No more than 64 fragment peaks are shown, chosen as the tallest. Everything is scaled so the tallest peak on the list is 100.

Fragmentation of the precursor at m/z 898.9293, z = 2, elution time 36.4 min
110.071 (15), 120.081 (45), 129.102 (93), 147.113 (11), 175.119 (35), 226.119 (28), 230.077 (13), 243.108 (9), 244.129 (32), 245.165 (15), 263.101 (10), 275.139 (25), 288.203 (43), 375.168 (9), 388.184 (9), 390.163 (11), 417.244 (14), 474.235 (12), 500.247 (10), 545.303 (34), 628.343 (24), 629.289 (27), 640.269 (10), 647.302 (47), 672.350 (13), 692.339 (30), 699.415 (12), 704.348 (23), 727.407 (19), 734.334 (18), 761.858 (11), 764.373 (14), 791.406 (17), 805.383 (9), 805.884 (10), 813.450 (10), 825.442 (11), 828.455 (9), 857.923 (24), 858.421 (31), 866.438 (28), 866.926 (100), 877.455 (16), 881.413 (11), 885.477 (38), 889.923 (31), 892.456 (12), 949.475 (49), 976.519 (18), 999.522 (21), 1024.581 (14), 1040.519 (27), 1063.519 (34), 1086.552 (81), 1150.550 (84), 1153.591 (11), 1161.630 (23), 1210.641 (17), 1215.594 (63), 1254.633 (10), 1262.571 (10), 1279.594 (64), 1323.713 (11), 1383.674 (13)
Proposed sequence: (fo)-VFDKESNGTVM(ox)GAELR (0.90)
Mods: formylation on the N-terminus and oxidation on M11; Share of listed intensity explained: 67%; Cleavages seen: 13 of 15; Protein's organism: Homo sapiens
Explained peaks: 120.081 (Imm-F) | 175.119 (y1) | 244.129 (internal DK) | 263.101 (internal FD) | 275.139 (b2) | 288.203 (y2) | 375.168 (internal VM(ox)GA) | 390.163 (b3) | 417.244 (y3) | 500.247 (b4-H2O) | 545.303 (y5) | 628.343 (y6-CH4SO) | 629.289 (b5-H2O) | 647.302 (b5) | 672.350 (y13-CH4SO 2+) | 692.339 (y6) | 704.348 (y13 2+) | 727.407 (y7-CH4SO) | 734.334 (b6) | 761.858 (y14 2+) | 791.406 (y7) | 828.455 (y8-CH4SO) | 866.926 (prec-CH4SO 2+) | 885.477 (y9-CH4SO) | 889.923 (prec-H2O 2+) | 892.456 (y8) | 949.475 (y9) | 999.522 (y10-CH4SO) | 1063.519 (y10) | 1086.552 (y11-CH4SO) | 1150.550 (y11) | 1215.594 (y12-CH4SO) | 1262.571 (y12-NH3) | 1279.594 (y12)

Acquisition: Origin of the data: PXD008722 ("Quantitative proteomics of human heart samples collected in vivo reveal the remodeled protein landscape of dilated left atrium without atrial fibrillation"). The material is from Homo sapiens. Recorded for this sample: material: right atrium biopsy; clinical group: mitral valve regurgitation; fraction: 9. Cleavage enzyme: trypsin. Spectra were recorded on Q Exactive using HCD fragmentation.